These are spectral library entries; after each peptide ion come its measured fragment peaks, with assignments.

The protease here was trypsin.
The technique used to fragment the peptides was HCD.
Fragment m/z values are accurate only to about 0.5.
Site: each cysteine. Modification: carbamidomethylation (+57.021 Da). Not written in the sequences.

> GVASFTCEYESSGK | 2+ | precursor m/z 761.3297
129.08 ... 14.6 "a2 or y1-H2O"
130.07 ... 3.0
133.03 ... 5.6
135.01 ... 5.1
136.04 ... 9.9 "imm Y"
137.07 ... 3.0
138.05 ... 2.9
147.15 ... 6.6 "y1"
157.09 ... 3.9 "b2"
160.00 ... 16.0
160.97 ... 6.3
171.09 ... 3.1
175.07 ... 2.9
176.06 ... 10.0
176.95 ... 3.1
178.02 ... 46.9
178.96 ... 6.9
181.11 ... 3.9
187.03 ... 8.1 "y2-NH3"
191.94 ... 5.3
192.99 ... 4.0
193.97 ... 4.2
202.95 ... 3.3
204.10 ... 5.0 "y2"
205.02 ... 3.6
207.03 ... 3.7
209.99 ... 100.0 "b3-H2O"
210.49 ... 4.7
211.08 ... 3.5
211.99 ... 11.4
226.10 ... 2.9
233.16 ... 11.1
234.20 ... 4.1
236.06 ... 8.5
244.07 ... 3.5
249.07 ... 3.9
260.12 ... 2.9
261.02 ... 3.7
262.00 ... 12.6
263.03 ... 4.0
264.06 ... 6.4
277.99 ... 5.1
283.03 ... 3.0
288.13 ... 3.2
296.03 ... 4.4
310.02 ... 5.4
328.09 ... 3.0
380.04 ... 4.7
391.02 ... 2.9
398.01 ... 4.2
457.11 ... 3.3
667.74 ... 4.2
670.50 ... 3.2 "y6"
718.27 ... 3.9
743.34 ... 5.4
744.36 ... 5.0
870.54 ... 2.9
896.34 ... 4.1
916.28 ... 3.8
933.93 ... 3.0
959.41 ... 5.3 "y8"
1060.39 ... 6.7 "y9"
1061.34 ... 3.7 "y9 isotope"
1294.49 ... 3.1 "y11"
Estimated confidence: 99%

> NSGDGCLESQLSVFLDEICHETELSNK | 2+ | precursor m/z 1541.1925
167.05 ... 34.0
201.87 ... 56.8 "b2"
218.01 ... 58.4
225.98 ... 39.5
261.15 ... 45.6 "y2"
312.20 ... 46.7
327.02 ... 37.3
348.32 ... 32.7
403.04 ... 35.8 "a5"
414.03 ... 42.8 "b5-NH3"
448.09 ... 34.3
459.11 ... 43.9
500.20 ... 35.7
515.29 ... 37.4
528.13 ... 35.3
568.21 ... 33.5
574.11 ... 50.3 "b6-NH3"
585.25 ... 32.1
591.01 ... 33.3 "b6"
616.07 ... 35.8
659.14 ... 58.0
687.17 ... 48.3 "b7-NH3"
691.34 ... 62.1 "y6"
701.09 ... 49.2
704.16 ... 44.6 "b7"
719.32 ... 36.4
733.41 ... 34.8
799.36 ... 37.9
816.30 ... 33.6
820.32 ... 67.9 "y7"
821.25 ... 40.5 "y7 isotope"
885.19 ... 38.5
899.29 ... 32.5
957.36 ... 63.4 "y8"
958.50 ... 34.5 "y8 isotope"
1013.31 ... 34.6
1014.28 ... 39.8
1015.32 ... 32.4
1029.46 ... 42.1
1047.33 ... 43.8
1101.45 ... 33.8
1116.54 ... 37.1
1117.38 ... 100.0 "y9"
1118.37 ... 76.1 "y9 isotope"
1127.40 ... 42.1
1128.35 ... 35.6
1144.39 ... 39.0 "b11-NH3"
1145.34 ... 50.2
1213.35 ... 33.3
1230.47 ... 77.8 "y10"
1231.57 ... 47.2 "y10 isotope"
1278.92 ... 40.6
1360.49 ... 35.6
1476.54 ... 36.0 "b14-H2O"
1587.70 ... 45.1 "y13"
1588.63 ... 45.9 "y13 isotope"
1589.66 ... 38.1
1590.42 ... 32.6
1734.70 ... 42.9 "y14"
1735.72 ... 63.3
1821.83 ... 39.5
1920.73 ... 38.1 "y16"
1921.71 ... 45.4 "y16 isotope"
1922.59 ... 48.7
Estimated confidence: 99%

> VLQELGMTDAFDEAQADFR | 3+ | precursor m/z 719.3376
175.05 ... 14.8 "y1"
183.06 ... 3.8
185.17 ... 16.8 "a2"
189.02 ... 4.5
191.09 ... 5.1
200.08 ... 5.4
213.10 ... 9.3 "b2"
217.04 ... 16.2
235.05 ... 5.4
242.11 ... 8.4
243.08 ... 3.9
245.06 ... 11.0
258.08 ... 12.3
263.06 ... 11.8
288.07 ... 7.2
305.17 ... 7.4 "y2-NH3"
309.64 ... 3.8
316.11 ... 4.5
321.81 ... 4.5
322.17 ... 100.0 "y2"
323.21 ... 8.6
334.10 ... 4.5
337.12 ... 3.7
341.14 ... 9.4 "b3"
342.13 ... 4.0
353.12 ... 5.3
354.16 ... 6.9 "y6^2"
371.15 ... 14.0
387.11 ... 3.9
392.08 ... 4.7
399.09 ... 5.8
405.10 ... 3.9
411.13 ... 6.4
437.17 ... 14.3 "y3"
470.19 ... 12.4 "b4"
484.21 ... 4.3
508.19 ... 25.5 "y4"
542.20 ... 4.6
555.30 ... 4.9 "a5"
583.28 ... 6.4 "b5"
619.22 ... 11.8 "y5-NH3"
636.29 ... 36.0 "y5"
637.20 ... 6.7 "y5 isotope"
640.27 ... 8.2 "b6"
641.22 ... 4.1 "b6 isotope"
672.20 ... 4.0
707.33 ... 43.5 "y6"
708.35 ... 8.9 "y6 isotope"
771.29 ... 5.7 "b7"
818.38 ... 10.4 "y7-H2O"
819.32 ... 4.5
836.33 ... 35.1 "y7"
837.28 ... 11.1 "y7 isotope"
933.33 ... 3.6 "y8-H2O"
934.32 ... 3.8 "y8-NH3"
951.37 ... 54.0 "y8"
952.33 ... 16.3 "y8 isotope"
953.27 ... 3.9
987.36 ... 4.4 "b9"
1098.45 ... 19.7 "y9"
1099.45 ... 7.1 "y9 isotope"
1169.46 ... 8.0 "y10"
1284.44 ... 6.4 "y11"
1385.49 ... 4.3 "y12"
Estimated confidence: 99%

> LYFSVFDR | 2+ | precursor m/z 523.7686
105.05 ... 1.6
110.02 ... 4.5
112.05 ... 2.6
114.96 ... 1.5
116.03 ... 2.6
119.02 ... 2.2
120.11 ... 29.6 "imm F"
129.02 ... 4.0
130.01 ... 2.2
136.04 ... 90.6 "imm Y"
136.41 ... 4.9
137.03 ... 4.7
156.12 ... 1.7
157.19 ... 1.6
158.07 ... 5.2 "y1-NH3"
159.03 ... 2.3
175.10 ... 39.1 "y1"
176.03 ... 2.1
187.10 ... 4.5
207.09 ... 3.9
210.01 ... 1.6
215.13 ... 2.0
217.06 ... 2.7
219.18 ... 1.6
235.02 ... 6.4
249.08 ... 63.9 "a2"
249.56 ... 1.7
250.11 ... 6.6
255.05 ... 2.0
263.01 ... 4.4
273.07 ... 7.0 "y2-NH3"
277.10 ... 14.7 "b2"
278.09 ... 2.3
283.10 ... 5.6
284.17 ... 2.2
285.06 ... 1.4
290.05 ... 4.6 "y2"
311.00 ... 1.7
316.13 ... 7.0
334.11 ... 3.0
398.09 ... 1.9
402.18 ... 2.2
420.11 ... 15.1 "y3-NH3"
421.12 ... 1.6 "y3-NH3 isotope"
437.12 ... 13.5 "y3"
438.14 ... 1.4 "y3 isotope"
519.18 ... 2.4 "y4-NH3"
536.25 ... 14.3 "y4"
537.08 ... 2.1 "y4 isotope"
605.24 ... 2.4 "y5-H2O"
606.14 ... 1.9
623.24 ... 41.8 "y5"
623.66 ... 3.1
624.23 ... 11.6
752.33 ... 6.6 "y6-H2O"
753.29 ... 4.7
754.30 ... 1.6
769.93 ... 2.6
770.33 ... 100.0 "y6"
771.30 ... 28.0 "y6 isotope"
771.81 ... 2.8
861.34 ... 1.9
933.39 ... 20.5 "y7"
934.36 ... 10.5 "y7 isotope"
Estimated confidence: 99%

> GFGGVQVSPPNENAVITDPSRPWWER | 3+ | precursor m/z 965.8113
157.06 ... 8.0 "y1-H2O"
173.98 ... 7.2
175.04 ... 17.4 "y1"
204.96 ... 7.6 "b2"
259.08 ... 6.8
284.04 ... 8.2
285.11 ... 9.8
291.18 ... 8.3 "a4"
298.12 ... 7.6
316.10 ... 10.9
319.18 ... 10.1 "b4"
341.14 ... 7.3
390.13 ... 21.5 "a5"
396.17 ... 7.9
430.13 ... 9.1
490.11 ... 10.3 "y3"
501.22 ... 8.7
529.13 ... 7.4 "b6-NH3"
557.11 ... 17.4
557.65 ... 20.9
665.22 ... 8.1 "y10^2"
722.00 ... 24.6 "y11^2 or y18^3"
773.30 ... 14.4 "y5"
791.30 ... 10.1
809.28 ... 7.1
939.36 ... 9.9
957.47 ... 19.1
1033.94 ... 25.9 "y17^2"
1034.45 ... 23.1
1035.32 ... 7.3
1051.44 ... 39.2
1052.37 ... 15.4
1052.86 ... 7.1
1053.39 ... 7.7
1073.40 ... 13.0
1073.93 ... 22.6
1074.51 ... 14.1
1082.42 ... 68.8 "y18^2"
1083.01 ... 40.6
1083.48 ... 34.4
1095.49 ... 12.0 "y8-H2O"
1096.44 ... 23.6 "y8-NH3"
1097.47 ... 8.9 "y8-NH3 isotope"
1104.80 ... 8.3
1113.49 ... 100.0 "y8"
1114.43 ... 38.9 "y8 isotope"
1115.45 ... 13.1
1117.48 ... 7.8
1120.65 ... 10.0
1125.95 ... 61.7 "y19^2"
1126.46 ... 31.7
1127.01 ... 29.5
1138.45 ... 11.2
1139.39 ... 7.0
1151.44 ... 6.8 "b12-H2O"
1169.42 ... 9.0 "b12"
1175.47 ... 33.7 "y20^2"
1176.07 ... 31.6
1176.65 ... 10.3
1230.48 ... 7.4 "y21-H2O^2"
1230.93 ... 9.9
1232.03 ... 7.6
1239.56 ... 8.1
1239.97 ... 11.7 "y21^2"
Estimated confidence: 99%